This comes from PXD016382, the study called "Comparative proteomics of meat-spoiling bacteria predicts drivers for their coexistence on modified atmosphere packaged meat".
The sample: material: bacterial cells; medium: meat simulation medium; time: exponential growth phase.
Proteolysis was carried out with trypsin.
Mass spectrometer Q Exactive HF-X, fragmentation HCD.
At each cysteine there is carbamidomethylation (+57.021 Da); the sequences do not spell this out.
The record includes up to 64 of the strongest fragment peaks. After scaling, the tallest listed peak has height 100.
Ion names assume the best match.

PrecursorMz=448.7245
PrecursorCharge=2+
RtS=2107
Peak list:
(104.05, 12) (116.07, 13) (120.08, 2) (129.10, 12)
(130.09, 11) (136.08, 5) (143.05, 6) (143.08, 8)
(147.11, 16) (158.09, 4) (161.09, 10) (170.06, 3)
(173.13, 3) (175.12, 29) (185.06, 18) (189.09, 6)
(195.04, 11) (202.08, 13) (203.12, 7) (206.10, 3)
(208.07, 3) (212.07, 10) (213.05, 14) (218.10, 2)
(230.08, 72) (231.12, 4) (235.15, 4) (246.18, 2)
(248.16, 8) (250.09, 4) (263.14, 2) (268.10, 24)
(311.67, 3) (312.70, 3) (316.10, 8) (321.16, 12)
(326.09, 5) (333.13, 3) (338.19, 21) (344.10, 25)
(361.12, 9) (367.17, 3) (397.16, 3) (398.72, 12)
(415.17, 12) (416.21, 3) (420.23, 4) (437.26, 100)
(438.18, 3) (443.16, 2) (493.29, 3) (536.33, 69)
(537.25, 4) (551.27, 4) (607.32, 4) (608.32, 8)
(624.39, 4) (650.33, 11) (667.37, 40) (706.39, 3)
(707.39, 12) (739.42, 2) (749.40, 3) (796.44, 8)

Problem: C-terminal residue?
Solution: R, arginine.

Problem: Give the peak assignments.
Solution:
ion	m/z
y1 +R	175.12
y2 +Y	338.19
y3 +V	437.26
y4 +V	536.33
y5 +M	667.37
b2 +DN	230.08
b3 +M	361.12
y1-NH3	158.09
y2-NH3	321.16
y3-NH3	420.23
b2-H2O	212.07
b2-NH3	213.05
b3-NH3	344.10
b4-NH3	443.16
a2	202.08
a3	333.13
MV-CO internal	203.12
MV internal	231.12
VY-CO internal	235.15
VY internal	263.14
M immonium	104.05
Y immonium	136.08

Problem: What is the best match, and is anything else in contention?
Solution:
1. DNMVVYR | 99%

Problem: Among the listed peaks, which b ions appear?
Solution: b2 and b3.

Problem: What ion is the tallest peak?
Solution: m/z 437.26, ion y3, the last 3 residues (VYR), charge 1+.

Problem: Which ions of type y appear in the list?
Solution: y1, y2, y3, y4 and y5.

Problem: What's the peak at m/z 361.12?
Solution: The peak at m/z 361.12 comes from b3, that is, the first 3 residues (DNM), charge 1+.